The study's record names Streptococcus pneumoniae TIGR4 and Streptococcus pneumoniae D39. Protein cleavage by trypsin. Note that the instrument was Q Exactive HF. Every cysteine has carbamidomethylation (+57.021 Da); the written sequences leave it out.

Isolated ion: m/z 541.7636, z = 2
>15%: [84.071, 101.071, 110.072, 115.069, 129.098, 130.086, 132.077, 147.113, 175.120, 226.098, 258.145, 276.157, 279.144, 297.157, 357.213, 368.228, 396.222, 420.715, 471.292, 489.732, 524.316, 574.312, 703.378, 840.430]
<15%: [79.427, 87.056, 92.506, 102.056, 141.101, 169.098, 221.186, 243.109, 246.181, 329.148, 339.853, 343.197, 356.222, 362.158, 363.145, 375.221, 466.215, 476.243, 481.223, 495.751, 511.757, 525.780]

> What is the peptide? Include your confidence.
NQHEAQVEK
Reliability: 99%
Alternatives: none close

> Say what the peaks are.
101.07	immonium Q
147.11	y1
130.09	y1-NH3
110.07	immonium H
258.15	y2-H2O
276.16	y2
420.72	y7^2
574.31	y5
357.21	y3-H2O
840.43	y7
87.06	a1
362.16	b3-H2O
243.11	b2
363.15	b3-NH3
102.06	immonium E
329.15	int(EAQ)
375.22	y3